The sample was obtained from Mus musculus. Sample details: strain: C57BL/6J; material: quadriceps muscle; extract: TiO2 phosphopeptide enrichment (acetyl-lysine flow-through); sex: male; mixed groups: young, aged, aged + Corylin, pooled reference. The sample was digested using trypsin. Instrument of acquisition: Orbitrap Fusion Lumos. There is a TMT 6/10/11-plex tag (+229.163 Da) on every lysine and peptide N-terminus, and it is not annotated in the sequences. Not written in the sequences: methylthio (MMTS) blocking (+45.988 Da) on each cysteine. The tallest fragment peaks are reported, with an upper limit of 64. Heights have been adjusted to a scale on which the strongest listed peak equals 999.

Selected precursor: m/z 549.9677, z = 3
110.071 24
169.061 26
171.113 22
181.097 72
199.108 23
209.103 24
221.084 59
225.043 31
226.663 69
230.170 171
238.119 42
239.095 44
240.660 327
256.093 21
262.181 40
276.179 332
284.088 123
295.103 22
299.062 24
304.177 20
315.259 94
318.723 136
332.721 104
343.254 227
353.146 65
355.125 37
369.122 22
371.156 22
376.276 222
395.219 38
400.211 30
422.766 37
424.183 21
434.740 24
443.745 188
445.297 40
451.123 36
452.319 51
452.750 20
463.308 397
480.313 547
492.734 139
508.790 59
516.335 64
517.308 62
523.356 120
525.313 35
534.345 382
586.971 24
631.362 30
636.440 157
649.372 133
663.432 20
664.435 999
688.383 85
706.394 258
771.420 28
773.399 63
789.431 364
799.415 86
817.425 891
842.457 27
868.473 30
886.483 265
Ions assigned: {"110.071": "imm(H)", "209.103": "internal-HA", "230.170": "cleaved tag", "240.660": "b2++", "276.179": "b3++", "315.259": "a1", "332.721": "b4++", "343.254": "b1", "376.276": "y1", "395.219": "y6-H3PO4++", "422.766": "b6-H3PO4++", "443.745": "y7-H3PO4++", "445.297": "y2-H2O", "451.123": "internal-PT[Phospho]GD", "452.319": "a2", "463.308": "y2", "480.313": "b2", "492.734": "y7++", "508.790": "b8-H3PO4++", "516.335": "y3-H2O", "517.308": "parent-H3PO4+++", "523.356": "a3", "534.345": "y3", "631.362": "y4-H2O", "636.440": "a4", "649.372": "y4", "664.435": "b4", "688.383": "y5-H2O", "706.394": "y5", "789.431": "y6-H3PO4", "886.483": "y7-H3PO4"}
Leading candidate: IHALPT[Phospho]GDASK (almost certain)
Modifications: phosphorylation on T6
Formula: C64[13C]8H121N16[15N]2O23P
Monoisotopic mass: 1646.8799 Da
Error: +0.9 ppm
Share of listed intensity explained: 73%
Stretches of unproven order: P5-T6